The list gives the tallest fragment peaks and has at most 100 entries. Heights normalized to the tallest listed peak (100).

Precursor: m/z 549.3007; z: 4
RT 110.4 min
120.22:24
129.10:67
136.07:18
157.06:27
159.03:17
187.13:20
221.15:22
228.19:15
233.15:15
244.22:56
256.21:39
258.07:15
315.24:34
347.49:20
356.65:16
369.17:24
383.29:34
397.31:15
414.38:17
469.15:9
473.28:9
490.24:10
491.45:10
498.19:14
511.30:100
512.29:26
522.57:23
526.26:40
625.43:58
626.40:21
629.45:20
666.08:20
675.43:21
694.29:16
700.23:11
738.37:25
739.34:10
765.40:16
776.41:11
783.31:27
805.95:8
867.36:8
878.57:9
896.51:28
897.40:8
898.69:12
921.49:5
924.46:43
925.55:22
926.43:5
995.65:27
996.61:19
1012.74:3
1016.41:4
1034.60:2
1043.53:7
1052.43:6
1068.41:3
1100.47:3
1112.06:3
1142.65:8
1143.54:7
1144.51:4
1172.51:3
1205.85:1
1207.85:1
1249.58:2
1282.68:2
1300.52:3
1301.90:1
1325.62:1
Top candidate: GVPVAEEVSALFAGELNPVAPK
ID confidence: firm
Chemical formula: C100H160N24O31
Explained intensity: 55%
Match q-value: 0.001
Species: Mus musculus
Order taken from the database: G1-V2, P3-L11, P21-K22
What each peak is: 120.22 immonium F, 129.10 a2+ or y1-H2O+, 157.06 b2+, 244.22 y2+, 256.21 y5++, 315.24 y3+, 397.31 y4-NH3+, 414.38 y4+, 498.19 y10++, 511.30 y5+, 512.29 y5+ iso1, 625.43 y6+, 626.40 y6+ iso1, 738.37 y7+, 739.34 y7+ iso1, 776.41 b16-H2O++, 867.36 y8+, 924.46 y9+, 925.55 y9+ iso1, 995.65 y10+, 996.61 y10+ iso1, 1034.60 b11-H2O+, 1052.43 b11+, 1142.65 y11+, 1143.54 y11+ iso1

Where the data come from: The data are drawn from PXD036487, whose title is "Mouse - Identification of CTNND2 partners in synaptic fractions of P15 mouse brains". Organism of origin: Mus musculus. Recorded for this sample: strain: Swiss; material: brain synaptic membrane fraction; time: postnatal day 15. The peptides come from proteins digested with trypsin. Mass spectrometer: Orbitrap Fusion. Fragmentation method: HCD. Fragment masses are of low resolution, good to about 0.5 m/z.